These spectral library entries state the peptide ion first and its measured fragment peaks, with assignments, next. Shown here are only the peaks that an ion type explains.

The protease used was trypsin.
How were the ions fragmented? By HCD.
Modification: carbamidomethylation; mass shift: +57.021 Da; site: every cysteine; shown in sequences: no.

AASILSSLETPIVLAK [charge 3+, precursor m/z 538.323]
115.087 929 a2
129.102 978 y1-H2O
130.086 319 y1-NH3
143.081 730 b2
147.113 575 y1
200.139 158 y2-H2O
201.123 999 y2-NH3
212.103 422 b3-H2O
218.150 568 y2
230.113 340 b3
254.149 225 internal-ASI-H2O
272.161 128 internal-ASI
310.212 788 internal-PIV
312.191 176 internal-TPI
315.204 112 a4
320.722 370 y6²⁺
325.186 324 b4-H2O
331.234 578 y3
343.198 122 b4
411.261 155 internal-TPIV
423.297 240 internal-PIVL
430.302 546 y4
494.334 109 internal-PIVLA
543.383 188 y5
640.439 661 y6
741.489 268 y7
852.518 137 y8-H2O
870.532 154 y8
Confidence: 0.99

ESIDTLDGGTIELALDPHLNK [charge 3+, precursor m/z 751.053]
189.087 187 a2
199.071 350 b2-H2O
217.082 398 b2
230.077 103 internal-DGG
244.129 134 y2-NH3
261.157 189 y2
312.155 301 b3-H2O
330.165 108 b3
331.126 113 internal-DGGT
348.203 137 internal-PHL
374.240 191 y3
511.296 155 y4
528.226 111 b5-H2O
591.325 99 y5-NH3
608.352 999 y5
836.469 104 y7
907.504 129 y8
1020.591 139 y9
1149.636 125 y10
Confidence: 0.99